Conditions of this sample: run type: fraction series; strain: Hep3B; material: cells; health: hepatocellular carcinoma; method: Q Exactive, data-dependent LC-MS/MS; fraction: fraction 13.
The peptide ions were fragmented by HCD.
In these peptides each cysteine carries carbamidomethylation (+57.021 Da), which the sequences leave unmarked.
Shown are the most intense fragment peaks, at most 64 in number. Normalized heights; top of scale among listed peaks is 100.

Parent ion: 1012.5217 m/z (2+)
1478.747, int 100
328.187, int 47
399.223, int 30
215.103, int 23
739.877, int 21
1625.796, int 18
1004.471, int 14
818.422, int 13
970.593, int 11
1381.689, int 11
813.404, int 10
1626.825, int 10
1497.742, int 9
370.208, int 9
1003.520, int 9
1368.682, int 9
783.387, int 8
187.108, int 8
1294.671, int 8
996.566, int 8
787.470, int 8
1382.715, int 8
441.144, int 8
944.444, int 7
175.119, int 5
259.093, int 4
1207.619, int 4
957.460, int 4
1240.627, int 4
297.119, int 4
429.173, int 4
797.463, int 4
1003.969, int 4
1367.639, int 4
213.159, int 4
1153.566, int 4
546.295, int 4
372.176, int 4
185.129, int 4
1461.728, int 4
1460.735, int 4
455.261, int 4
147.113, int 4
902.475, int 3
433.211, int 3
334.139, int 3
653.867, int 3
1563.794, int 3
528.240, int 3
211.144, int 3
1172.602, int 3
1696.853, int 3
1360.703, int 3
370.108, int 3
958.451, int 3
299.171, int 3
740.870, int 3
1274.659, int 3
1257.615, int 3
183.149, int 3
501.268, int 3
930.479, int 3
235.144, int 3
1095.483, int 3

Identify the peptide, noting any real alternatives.
- DVLAFPSSGFTDLAEIVSR, probability 0.99

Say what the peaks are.
175.119 = y1; 787.470 = y7; 1207.619 = y11; 1294.671 = y12; 1381.689 = y13; 1478.747 = y14; 739.877 = y14^2; 1625.796 = y15; 813.404 = y15^2; 1696.853 = y16; 215.103 = b2; 328.187 = b3; 399.223 = b4; 546.295 = b5; 1460.735 = y14-18; 1461.728 = y14-17; 187.108 = a2; 1003.520 = precursor-18^2; 185.129 = internal LA; 213.159 = internal VL